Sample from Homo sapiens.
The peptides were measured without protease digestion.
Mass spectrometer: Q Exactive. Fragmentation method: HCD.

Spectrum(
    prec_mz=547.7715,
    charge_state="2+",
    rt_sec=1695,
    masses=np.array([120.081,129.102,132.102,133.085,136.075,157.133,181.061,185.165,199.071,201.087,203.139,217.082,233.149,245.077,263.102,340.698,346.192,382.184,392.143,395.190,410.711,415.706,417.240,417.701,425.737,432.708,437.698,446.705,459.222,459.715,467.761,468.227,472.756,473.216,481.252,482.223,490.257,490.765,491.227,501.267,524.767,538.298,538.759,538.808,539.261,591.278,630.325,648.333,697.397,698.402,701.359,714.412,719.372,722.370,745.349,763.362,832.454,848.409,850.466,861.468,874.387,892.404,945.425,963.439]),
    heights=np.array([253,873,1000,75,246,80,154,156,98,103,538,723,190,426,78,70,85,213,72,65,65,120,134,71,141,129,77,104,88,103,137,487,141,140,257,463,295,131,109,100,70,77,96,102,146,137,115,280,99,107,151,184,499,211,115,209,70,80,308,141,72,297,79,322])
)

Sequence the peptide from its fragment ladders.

The uncharged mass of the precursor at m/z 547.7715 (2+) is 1093.528 Da.

y ladder, starting at 19.018 for water plus a proton, read from the C-terminus:
y1 132.102: +113.084 = L/I
y2 203.139: +71.037 = A
y 722.370: +519.231 = a stretch of undetermined residues
y 850.466: +128.096 = K
From the last y ion up to MH+: 244.07 = possibly D + E, or M(+15.99) + P (order not shown)

b ladder from the N-terminus, baseline proton = 1.007:
b2 245.077: +244.070 = possibly D + E, or M(+15.99) + P (order not shown)
b4 501.267: +256.190 = tentatively K + K
b5 648.333: +147.066 = F
b6 763.362: +115.029 = D
b7 892.404: +129.042 = E
b8 963.439: +71.035 = A
(MH+ - H2O) less the final b ion: 113.09 = L/I

From b 501.267, y 722.370 and the neutral mass: 128.09 = K

What the steps support is [244.070 Da]KKFDEAL; they leave the rest open. L is written for L/I.

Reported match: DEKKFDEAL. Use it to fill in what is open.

Gap 244.070 -> DE (244.070)
Calculated mass 1093.529 Da; observed 1093.528 Da.

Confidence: 0.99
Marked peaks: 120.081 F immonium; 132.102 y1; 201.087 int EA; 203.139 y2; 217.082 a2; 245.077 b2; 263.102 int FD; 382.184 b6^2; 392.143 int FDE; 425.737 y7^2; 437.698 b7-H2O^2; 446.705 b7^2; 473.216 b8-H2O^2; 481.252 y8-H2O^2; 482.223 b8^2; 490.257 y8^2; 501.267 b4; 539.261 p-NH3^2; 630.325 b5-H2O; 648.333 b5; 722.370 y6; 745.349 b6-H2O; 763.362 b6; 832.454 y7-H2O; 850.466 y7; 874.387 b7-H2O; 892.404 b7; 945.425 b8-H2O; 963.439 b8